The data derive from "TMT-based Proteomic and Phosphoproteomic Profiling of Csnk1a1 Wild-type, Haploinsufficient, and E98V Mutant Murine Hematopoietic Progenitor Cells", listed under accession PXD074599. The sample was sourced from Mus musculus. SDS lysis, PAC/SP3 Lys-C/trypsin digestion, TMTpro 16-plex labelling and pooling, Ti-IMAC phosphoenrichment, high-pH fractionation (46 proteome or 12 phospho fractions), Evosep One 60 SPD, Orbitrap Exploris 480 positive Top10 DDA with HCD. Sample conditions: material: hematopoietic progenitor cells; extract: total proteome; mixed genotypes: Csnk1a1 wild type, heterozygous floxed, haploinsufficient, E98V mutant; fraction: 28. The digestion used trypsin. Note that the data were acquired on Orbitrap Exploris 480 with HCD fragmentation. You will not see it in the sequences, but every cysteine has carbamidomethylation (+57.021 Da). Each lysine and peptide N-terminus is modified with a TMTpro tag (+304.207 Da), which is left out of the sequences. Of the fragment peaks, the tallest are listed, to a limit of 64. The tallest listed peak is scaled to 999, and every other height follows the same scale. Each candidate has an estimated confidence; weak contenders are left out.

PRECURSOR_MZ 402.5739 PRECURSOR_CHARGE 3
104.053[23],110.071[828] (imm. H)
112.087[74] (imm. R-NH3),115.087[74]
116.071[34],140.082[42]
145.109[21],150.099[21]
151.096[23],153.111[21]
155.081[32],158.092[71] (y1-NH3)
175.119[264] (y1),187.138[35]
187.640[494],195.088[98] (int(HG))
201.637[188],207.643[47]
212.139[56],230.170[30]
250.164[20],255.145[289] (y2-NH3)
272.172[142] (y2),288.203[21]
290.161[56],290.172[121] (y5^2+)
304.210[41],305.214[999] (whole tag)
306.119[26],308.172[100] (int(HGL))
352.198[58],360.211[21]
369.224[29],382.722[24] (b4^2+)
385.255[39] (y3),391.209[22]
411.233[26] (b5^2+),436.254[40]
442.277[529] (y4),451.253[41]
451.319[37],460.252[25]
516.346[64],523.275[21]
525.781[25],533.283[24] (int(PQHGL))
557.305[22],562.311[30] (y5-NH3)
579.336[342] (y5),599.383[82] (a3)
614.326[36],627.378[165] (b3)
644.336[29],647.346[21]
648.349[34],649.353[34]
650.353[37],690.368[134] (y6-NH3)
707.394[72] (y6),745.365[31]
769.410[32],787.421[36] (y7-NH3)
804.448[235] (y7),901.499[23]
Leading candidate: PPQHGLPR
ID confidence: 0.99
Other contenders: none in contention
PTMs: only the fixed ones | Error: -0.2 ppm | Share of listed intensity explained: 70% | Cleavages seen: 7 of 7 | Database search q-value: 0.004 | From protein: Fatty acid synthase (Fasn, P19096) | Position in protein: 1168-1175 | Measured neutral mass: 1204.700 Da | Termini: one end was not made by the enzyme | Residues whose order the peaks leave open: none